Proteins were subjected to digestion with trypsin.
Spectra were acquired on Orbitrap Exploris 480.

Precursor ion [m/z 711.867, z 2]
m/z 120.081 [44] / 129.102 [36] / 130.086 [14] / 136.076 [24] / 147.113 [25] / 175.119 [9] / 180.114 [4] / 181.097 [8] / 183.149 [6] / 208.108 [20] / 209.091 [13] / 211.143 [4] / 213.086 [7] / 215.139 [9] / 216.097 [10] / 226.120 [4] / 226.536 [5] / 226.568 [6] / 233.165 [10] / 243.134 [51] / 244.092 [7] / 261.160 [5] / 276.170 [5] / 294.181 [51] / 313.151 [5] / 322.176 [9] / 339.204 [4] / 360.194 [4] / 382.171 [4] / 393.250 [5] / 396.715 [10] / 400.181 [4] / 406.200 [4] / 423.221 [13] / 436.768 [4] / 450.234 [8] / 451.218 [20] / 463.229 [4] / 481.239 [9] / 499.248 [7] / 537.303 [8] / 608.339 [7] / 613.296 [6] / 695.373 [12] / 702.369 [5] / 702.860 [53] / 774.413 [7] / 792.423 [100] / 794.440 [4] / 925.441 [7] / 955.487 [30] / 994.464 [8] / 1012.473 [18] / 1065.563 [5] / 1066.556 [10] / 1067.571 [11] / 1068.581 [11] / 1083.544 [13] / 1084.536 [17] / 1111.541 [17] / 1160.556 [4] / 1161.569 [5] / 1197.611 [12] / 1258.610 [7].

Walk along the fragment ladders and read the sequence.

The precursor ion (m/z 711.867, charge 2+) has a neutral mass of 1421.719 Da.

We read the y series from the C-terminus, starting from water plus a proton (19.018):
y1 147.113: +128.095 = K
y2 294.181: +147.068 = F
y3 393.250: +99.069 = V
y5 537.303: +144.053 = maybe G + S; order not shown
y6 608.339: +71.036 = A
y7 695.373: +87.034 = S
y8 792.423: +97.050 = P
y9 955.487: +163.064 = Y
y10 1084.536: +129.049 = E
y11 1197.611: +113.075 = L/I
From the end of the y ladder to the whole peptide (MH+): 225.12 = maybe P + Q; order not shown

The b series goes from the N-terminus, and its starting value is a proton (1.007):
b2 226.120: +225.113 = maybe P + Q; order not shown
b3 339.204: +113.084 = L/I

So far the sequence reads [gap 225.113]LEYPSA[gap 144.053]VFK, with masses in place of the unread parts. I and L are not distinguished.

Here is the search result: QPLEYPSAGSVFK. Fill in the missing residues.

225.113: QP, 225.111 by calculation
144.053: GS, 144.053 by calculation
Peptide mass: 1421.719 Da (calculated).

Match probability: 99%
Identified fragments:
immonium F	120.081
y_1-H2O+	129.102
y_1-NH3+	130.086
immonium Y	136.076
y_1+	147.113
int(PL-CO)	183.149
b_2-H2O+	208.108
b_2-NH3+	209.091
int(PL)	211.143
int(LE-CO)	215.139
int(SAG)	216.097
b_2+	226.120
int(LE)	243.134
y_2-H2O+	276.170
y_2+	294.181
int(PSAG)	313.151
b_3-NH3+	322.176
b_3+	339.204
y_3+	393.250
y_8++	396.715
int(PSAGS)	400.181
int(LEY)	406.200
b_4-H2O+	450.234
b_4-NH3+	451.218
int(PSAGSV)	499.248
y_5+	537.303
y_6+	608.339
b_5-H2O+	613.296
y_7+	695.373
prec-H2O++	702.860
y_8-H2O+	774.413
y_8+	792.423
b_9-H2O+	925.441
y_9+	955.487
b_10-H2O+	1012.473
y_10+	1084.536
b_11-H2O+	1111.541
y_11+	1197.611
b_12-H2O+	1258.610